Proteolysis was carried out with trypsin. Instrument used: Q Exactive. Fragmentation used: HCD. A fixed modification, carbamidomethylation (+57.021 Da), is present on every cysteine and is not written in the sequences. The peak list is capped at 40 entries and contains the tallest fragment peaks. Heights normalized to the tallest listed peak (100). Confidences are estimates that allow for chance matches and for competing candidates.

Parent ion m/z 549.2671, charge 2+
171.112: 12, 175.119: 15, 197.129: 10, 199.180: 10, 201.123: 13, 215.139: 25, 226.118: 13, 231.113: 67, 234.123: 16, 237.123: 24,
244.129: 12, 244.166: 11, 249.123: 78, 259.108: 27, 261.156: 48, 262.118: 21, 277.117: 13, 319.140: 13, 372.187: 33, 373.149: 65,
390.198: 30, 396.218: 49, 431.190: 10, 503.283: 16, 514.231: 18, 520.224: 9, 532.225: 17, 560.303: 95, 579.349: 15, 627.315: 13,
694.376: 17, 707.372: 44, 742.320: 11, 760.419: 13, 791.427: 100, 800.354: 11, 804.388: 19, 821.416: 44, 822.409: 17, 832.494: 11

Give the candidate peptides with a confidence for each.
EFNFGIENK
Assignment confidence: 99%

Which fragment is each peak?
- 261.156: y2
- 390.198: y3
- 503.283: y4
- 560.303: y5
- 707.372: y6
- 821.416: y7
- 277.117: b2
- 244.129: y2-NH3
- 372.187: y3-H2O
- 804.388: y7-NH3
- 259.108: b2-H2O
- 373.149: b3-H2O
- 520.224: b4-H2O
- 249.123: a2
- 171.112: internal-GI
- 234.123: internal-FN-CO
- 262.118: internal-FN
- 319.140: internal-NFG